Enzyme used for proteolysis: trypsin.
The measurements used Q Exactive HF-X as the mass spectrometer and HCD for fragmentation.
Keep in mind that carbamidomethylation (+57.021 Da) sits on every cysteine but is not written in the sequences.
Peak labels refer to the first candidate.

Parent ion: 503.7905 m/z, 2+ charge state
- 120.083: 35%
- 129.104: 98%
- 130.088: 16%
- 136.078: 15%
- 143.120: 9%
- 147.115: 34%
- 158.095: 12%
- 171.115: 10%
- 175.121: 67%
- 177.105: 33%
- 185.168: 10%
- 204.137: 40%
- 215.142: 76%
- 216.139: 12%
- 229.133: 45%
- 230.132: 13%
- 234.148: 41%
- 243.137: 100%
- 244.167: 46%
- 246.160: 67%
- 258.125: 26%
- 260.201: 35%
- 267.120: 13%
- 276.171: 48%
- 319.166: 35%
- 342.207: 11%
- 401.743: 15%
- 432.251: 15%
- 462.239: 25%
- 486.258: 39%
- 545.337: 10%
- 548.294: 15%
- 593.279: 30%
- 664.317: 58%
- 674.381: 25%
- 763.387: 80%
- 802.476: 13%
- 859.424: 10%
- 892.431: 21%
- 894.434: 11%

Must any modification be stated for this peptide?
Yes, report deamidation on N7.

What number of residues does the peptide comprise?
It contains 9 residues.

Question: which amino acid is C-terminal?
It is lysine (K).

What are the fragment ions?
147.115 [y1 +K] | 204.137 [y2 +G] | 319.166 [y3 +N(+0.98)] | 432.251 [y4 +L] | 545.337 [y5 +I] | 674.381 [y6 +E] | 802.476 [y7 +K] | 401.743 [y7(2+)] | 462.239 [b4] | 129.104 [y1-H2O] | 130.088 [y1-NH3] | 177.105 [a2] | 342.207 [internal-ILN(+0.98)] | 120.083 [imm F]

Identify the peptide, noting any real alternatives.
1. GFKEILN(+0.98)GK - 99%

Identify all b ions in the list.
b4.

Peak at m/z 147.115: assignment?
Peak at m/z 147.115, assigned y1: the last residue (K), charge 1+.

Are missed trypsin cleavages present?
Uncut after K3; total 1.

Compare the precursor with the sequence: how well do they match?
We calculate m/z 503.7820, so the error is +16.8 ppm.